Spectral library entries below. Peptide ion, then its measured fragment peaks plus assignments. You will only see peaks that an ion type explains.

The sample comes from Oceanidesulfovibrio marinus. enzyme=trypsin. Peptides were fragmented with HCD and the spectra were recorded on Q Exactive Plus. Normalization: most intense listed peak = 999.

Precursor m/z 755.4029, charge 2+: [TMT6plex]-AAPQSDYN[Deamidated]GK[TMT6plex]
101.071 | 19 Imm-Q,
226.118 | 27 PQ internal,
230.170 | 434 tag ion,
273.212 | 139 a1,
301.207 | 540 b1,
313.150 | 38 PQS internal,
344.249 | 214 a2,
372.244 | 999 b2,
376.276 | 60 y1,
428.178 | 18 PQSD internal,
433.296 | 935 y2,
469.296 | 22 b3,
548.323 | 75 y3,
569.357 | 30 a4,
569.781 | 90 y8^2,
597.355 | 86 b4,
605.299 | 62 y9^2,
684.385 | 25 b5,
706.267 | 32 PQSDYN[Deamidated] internal,
711.386 | 304 y4,
746.393 | 119 precursor-H2O^2,
746.893 | 142 precursor-NH3^2,
799.414 | 230 b6,
826.413 | 69 y5,
913.446 | 113 y6,
962.479 | 29 b7,
1041.507 | 23 y7,
1077.504 | 345 b8,
1120.550 | 18 y8-H2O,
1138.556 | 516 y8,
1209.593 | 121 y9
Estimated confidence: firm, 99%

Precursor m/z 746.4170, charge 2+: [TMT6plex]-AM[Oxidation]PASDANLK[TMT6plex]
230.170 | 133 tag ion,
273.212 | 28 a1,
301.206 | 60 b1,
376.275 | 70 y1,
384.244 | 50 b2-CH4SO,
448.242 | 52 b2,
489.358 | 18 y2,
552.334 | 10 b4-CH4SO,
603.400 | 11 y3,
674.439 | 69 y4,
714.416 | 999 precursor-CH4SO^2,
737.409 | 18 precursor-H2O^2,
754.392 | 30 b6-CH4SO,
789.465 | 12 y5,
818.390 | 18 b6,
1003.473 | 11 b8,
1044.588 | 65 y8,
1052.556 | 10 b9-CH4SO,
1127.621 | 16 y9-CH4SO
Estimated confidence: firm, 99%